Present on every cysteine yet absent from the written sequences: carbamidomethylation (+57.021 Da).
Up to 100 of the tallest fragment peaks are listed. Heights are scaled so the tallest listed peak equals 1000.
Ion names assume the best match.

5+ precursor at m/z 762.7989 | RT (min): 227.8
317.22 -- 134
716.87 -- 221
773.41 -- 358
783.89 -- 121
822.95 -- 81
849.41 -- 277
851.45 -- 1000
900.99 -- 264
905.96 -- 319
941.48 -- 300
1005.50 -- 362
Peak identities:
317.22: y3 +GLK
716.87: y13++
773.41: y14++ +L
822.95: y15++ +V
851.45: y16++ +G
900.99: y17++ +V
783.89: b14++
849.41: b15++ +M
905.96: b16++ +L
941.48: b17++ +A
1005.50: b18++ +Q
Proposed peptide: LYRHDIMGSIAHATMLAQVGVLSDAERDTIIDGLK
Reliability: high
Chemical formula: C165H273N47O52S2
Theoretical neutral mass: 3808.9604 Da
Intensity explained: 100%
Protein match: Argininosuccinate lyase (argH, P59618)

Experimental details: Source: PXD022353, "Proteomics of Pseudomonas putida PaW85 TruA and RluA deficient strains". Biological source: Pseudomonas putida KT2440. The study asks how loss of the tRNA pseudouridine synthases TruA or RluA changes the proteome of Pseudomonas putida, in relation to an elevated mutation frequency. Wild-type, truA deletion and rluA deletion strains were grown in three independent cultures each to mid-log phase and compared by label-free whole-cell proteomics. Recorded for this sample: strain: PaW85 (KT2440 isogenic); material: whole cells; genotype: wild type; medium: M9 glucose + casamino acids; time: mid-log phase. Protein digestion was performed with trypsin. Data were collected on LTQ Orbitrap XL.